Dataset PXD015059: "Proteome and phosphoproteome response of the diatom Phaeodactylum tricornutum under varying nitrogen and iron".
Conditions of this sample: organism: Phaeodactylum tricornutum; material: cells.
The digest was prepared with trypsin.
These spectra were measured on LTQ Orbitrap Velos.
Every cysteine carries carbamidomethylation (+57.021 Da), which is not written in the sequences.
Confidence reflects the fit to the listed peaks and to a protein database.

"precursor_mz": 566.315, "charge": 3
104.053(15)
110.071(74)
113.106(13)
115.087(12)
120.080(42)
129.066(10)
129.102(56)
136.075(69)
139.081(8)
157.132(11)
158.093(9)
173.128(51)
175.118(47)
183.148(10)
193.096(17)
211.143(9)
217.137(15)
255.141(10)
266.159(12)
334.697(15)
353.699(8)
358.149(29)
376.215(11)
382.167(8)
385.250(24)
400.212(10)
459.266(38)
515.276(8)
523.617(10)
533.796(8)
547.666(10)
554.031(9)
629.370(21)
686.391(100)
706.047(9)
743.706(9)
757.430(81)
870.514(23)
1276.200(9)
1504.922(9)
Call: GYHKPIMLAGGLGNIR, 90%
Mods: none
Molecular formula: C76H125N23O19S
Calculated mass: 1695.9243 Da
Share of listed intensity explained: 60%
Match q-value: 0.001
Order taken from the database: G1-H3, K4-M7, G11-L12, G13-I15
Identified fragments:
104.053(15) [imm(M)]
110.071(74) [imm(H)]
113.106(13) [?]
115.087(12) [?]
120.080(42) [?]
129.066(10) [int. AG]
129.102(56) [?]
136.075(69) [imm(Y)]
139.081(8) [?]
157.132(11) [?]
158.093(9) [y1-NH3+]
173.128(51) [?]
175.118(47) [y1+]
183.148(10) [int. PI-CO]
193.096(17) [a2+]
211.143(9) [int. PI]
217.137(15) [?]
255.141(10) [?]
266.159(12) [int. HK]
334.697(15) [?]
353.699(8) [?]
358.149(29) [b3+]
376.215(11) [?]
382.167(8) [?]
385.250(24) [?]
400.212(10) [?]
459.266(38) [y4+]
515.276(8) [?]
523.617(10) [?]
533.796(8) [?]
547.666(10) [?]
554.031(9) [?]
629.370(21) [y6+]
686.391(100) [y7+]
706.047(9) [?]
743.706(9) [?]
757.430(81) [y8+]
870.514(23) [y9+]
1276.200(9) [?]
1504.922(9) [?]